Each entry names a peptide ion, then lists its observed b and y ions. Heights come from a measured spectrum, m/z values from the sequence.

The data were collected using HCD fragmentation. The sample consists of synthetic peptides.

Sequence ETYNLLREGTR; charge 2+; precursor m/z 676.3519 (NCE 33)
175.119:68 (y1+)
231.098:22 (b2+)
276.167:9 (y2+)
333.188:59 (y3+)
422.754:10 (y7++)
462.231:35 (y4+)
508.204:16 (b4+)
561.307:21 (y9++)
611.831:100 (y10++)
618.332:6 (y5+)
621.288:9 (b5+)
731.416:10 (y6+)
890.473:10 (b7+)
1019.516:24 (b8+)
1177.585:17 (b10+)

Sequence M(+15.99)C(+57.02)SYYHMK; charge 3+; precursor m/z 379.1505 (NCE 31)
147.113:62 (y1+)
208.110:22 (y3++)
278.153:81 (y2+)
289.641:54 (y4++)
308.073:18 (b2+)
371.173:34 (y5++)
395.105:11 (b3+)
414.689:25 (y6++)
415.212:94 (y3+)
494.704:9 (y7++)
495.169:2 (b7++)
558.169:3 (b4+)
578.276:100 (y4+)
721.232:6 (b5+)
741.339:23 (y5+)
828.371:11 (y6+)

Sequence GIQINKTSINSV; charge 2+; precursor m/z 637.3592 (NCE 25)
118.086:5 (y1+)
171.113:31 (b2+)
205.118:52 (y2+)
299.171:100 (b3+)
319.161:32 (y3+)
412.255:17 (b4+)
421.740:1 (b8++)
432.245:5 (y4+)
478.282:2 (b9++)
519.277:5 (y5+)
526.298:11 (b5+)
535.304:20 (b10++)
552.306:30 (y10++)
578.820:30 (b11++)
620.325:11 (y6+)
654.393:4 (b6+)
748.420:12 (y7+)
755.441:10 (b7+)
842.473:13 (b8+)
862.463:51 (y8+)
955.557:33 (b9+)
975.547:52 (y9+)
1069.600:22 (b10+)
1103.605:12 (y10+)
1156.632:2 (b11+)